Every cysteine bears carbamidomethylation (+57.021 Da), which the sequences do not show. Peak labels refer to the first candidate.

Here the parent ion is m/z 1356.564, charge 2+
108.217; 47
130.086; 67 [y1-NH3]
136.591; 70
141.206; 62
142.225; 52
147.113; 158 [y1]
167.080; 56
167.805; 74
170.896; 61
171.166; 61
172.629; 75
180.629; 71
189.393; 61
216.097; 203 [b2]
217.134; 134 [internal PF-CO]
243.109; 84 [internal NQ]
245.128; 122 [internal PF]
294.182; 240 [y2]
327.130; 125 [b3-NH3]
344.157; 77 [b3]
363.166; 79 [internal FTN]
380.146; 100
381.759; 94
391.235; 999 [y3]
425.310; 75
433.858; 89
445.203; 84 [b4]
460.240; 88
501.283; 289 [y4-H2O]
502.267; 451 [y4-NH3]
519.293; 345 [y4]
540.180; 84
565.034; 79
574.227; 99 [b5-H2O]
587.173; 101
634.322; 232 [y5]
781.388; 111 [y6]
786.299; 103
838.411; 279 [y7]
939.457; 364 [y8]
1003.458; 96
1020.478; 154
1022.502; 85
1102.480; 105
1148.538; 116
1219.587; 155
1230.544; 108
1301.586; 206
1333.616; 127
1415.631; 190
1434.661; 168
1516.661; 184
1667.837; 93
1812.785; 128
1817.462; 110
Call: TNQTM(ox)MQDDFTNAQMTGFDQPFK
Certainty: 75%
Also possible: TNQTMM(ox)QDDFTNAQMTGFDQPFK (10%); something unlisted (15%)
Too few site-determining ions to place the modification firmly.
Observed mass: 2711.113 Da

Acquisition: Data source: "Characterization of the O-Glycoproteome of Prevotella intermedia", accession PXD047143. Species sampled: Prevotella intermedia ATCC 25611 = DSM 20706. Sample conditions: strain: ATCC 25611. Proteins were cut into peptides with trypsin. MS used: Orbitrap Fusion Lumos.